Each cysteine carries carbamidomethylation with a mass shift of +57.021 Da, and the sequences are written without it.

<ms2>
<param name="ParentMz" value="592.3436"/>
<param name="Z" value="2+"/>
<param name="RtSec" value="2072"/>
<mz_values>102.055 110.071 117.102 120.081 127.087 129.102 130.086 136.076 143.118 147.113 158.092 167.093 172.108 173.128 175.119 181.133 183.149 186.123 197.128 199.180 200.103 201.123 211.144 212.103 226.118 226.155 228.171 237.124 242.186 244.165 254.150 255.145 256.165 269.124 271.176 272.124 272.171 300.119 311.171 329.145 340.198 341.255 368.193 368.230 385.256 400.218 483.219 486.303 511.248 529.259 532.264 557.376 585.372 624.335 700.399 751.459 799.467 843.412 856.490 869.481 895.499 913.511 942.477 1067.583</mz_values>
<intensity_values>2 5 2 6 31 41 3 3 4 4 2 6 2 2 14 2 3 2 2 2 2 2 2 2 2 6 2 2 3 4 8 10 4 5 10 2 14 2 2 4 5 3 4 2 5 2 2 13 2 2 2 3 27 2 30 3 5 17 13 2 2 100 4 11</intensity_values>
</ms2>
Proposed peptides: {"(+43.01)-VKGGVDVTLPR": "99%"}
Modified residues: carbamylation on the N-terminus | Bond coverage: 9 of 10 | Organism: Homo sapiens | Order taken from the database: V1-K2
Annotation:
158.092	y1-NH3
173.128	internal VT-CO
175.119	y1
183.149	internal LP-CO
186.123	internal KG
201.123	internal VT
211.144	internal LP
254.150	b2-NH3
255.145	y2-NH3
271.176	b2
272.124	internal GVD
272.171	y2
311.171	b3-NH3
329.145	internal GGVD
368.193	b4-NH3
368.230	y3-NH3
385.256	y3
400.218	b8(2+)
486.303	y4
585.372	y5
700.399	y6
799.467	y7
856.490	y8
913.511	y9

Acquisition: Sample origin: Homo sapiens. Sample details: clinical group: histologically normal; time: adult; material: CD4+ T cells; extract: SDS-PAGE gel protein fractionation; method: gel fractionation, LTQ Orbitrap Velos; fraction: 40. Proteins were cut into peptides with trypsin. Peptide fragmentation: HCD.